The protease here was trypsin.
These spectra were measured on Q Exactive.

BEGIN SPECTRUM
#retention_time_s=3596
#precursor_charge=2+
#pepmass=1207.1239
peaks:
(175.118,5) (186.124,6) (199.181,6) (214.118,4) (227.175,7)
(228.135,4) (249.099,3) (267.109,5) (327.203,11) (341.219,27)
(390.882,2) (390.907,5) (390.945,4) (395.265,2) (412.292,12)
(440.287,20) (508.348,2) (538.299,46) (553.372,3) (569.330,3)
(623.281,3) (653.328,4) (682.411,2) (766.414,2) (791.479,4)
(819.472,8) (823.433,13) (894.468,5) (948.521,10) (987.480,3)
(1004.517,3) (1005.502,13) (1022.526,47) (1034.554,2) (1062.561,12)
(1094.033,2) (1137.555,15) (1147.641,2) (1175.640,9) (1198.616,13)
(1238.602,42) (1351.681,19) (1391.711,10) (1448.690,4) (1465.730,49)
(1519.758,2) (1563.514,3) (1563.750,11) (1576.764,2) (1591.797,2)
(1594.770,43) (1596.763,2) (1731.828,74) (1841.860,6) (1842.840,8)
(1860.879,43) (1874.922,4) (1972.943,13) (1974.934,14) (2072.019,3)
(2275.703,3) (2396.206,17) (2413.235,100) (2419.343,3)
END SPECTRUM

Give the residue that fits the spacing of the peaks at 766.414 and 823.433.
The observed gap, 57.019, agrees with the residue mass of glycine (G), 57.021.

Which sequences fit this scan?
LLNVIEHENITDQAGLDSYIR, near certain, 99%

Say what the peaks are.
* 175.118 = y1
* 186.124 = int. NV-CO
* 199.181 = a2
* 214.118 = int. NV
* 227.175 = b2
* 228.135 = int. LN
* 249.099 = int. EH-H2O
* 267.109 = int. EH
* 327.203 = int. LNV
* 341.219 = b3
* 412.292 = a4
* 440.287 = b4
* 538.299 = y4
* 553.372 = b5
* 653.328 = y5
* 682.411 = b6
* 766.414 = y6
* 791.479 = a7
* 819.472 = b7
* 823.433 = y7
* 894.468 = y8
* 948.521 = b8
* 987.480 = y17(2+)
* 1004.517 = y9-H2O
* 1005.502 = y9-NH3
* 1022.526 = y9
* 1062.561 = b9
* 1094.033 = y19(2+)
* 1137.555 = y10
* 1147.641 = a10
* 1175.640 = b10
* 1198.616 = p-NH3(2+)
* 1238.602 = y11
* 1351.681 = y12
* 1391.711 = b12
* 1448.690 = y13-NH3
* 1465.730 = y13
* 1519.758 = b13
* 1576.764 = y14-H2O
* 1594.770 = y14
* 1731.828 = y15
* 1842.840 = y16-H2O
* 1860.879 = y16
* 2413.235 = p

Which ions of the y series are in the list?
y1, y4, y5, y6, y7, y8, y9, y10, y11, y12, y13, y14, y15, y16, y17 and y19.

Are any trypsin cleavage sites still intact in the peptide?
No missed cleavages.

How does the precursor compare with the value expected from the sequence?
Theoretical m/z = 1207.1215, thus error = +2.0 ppm.

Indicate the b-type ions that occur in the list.
b2, b3, b4, b5, b6, b7, b8, b9, b10, b12 and b13.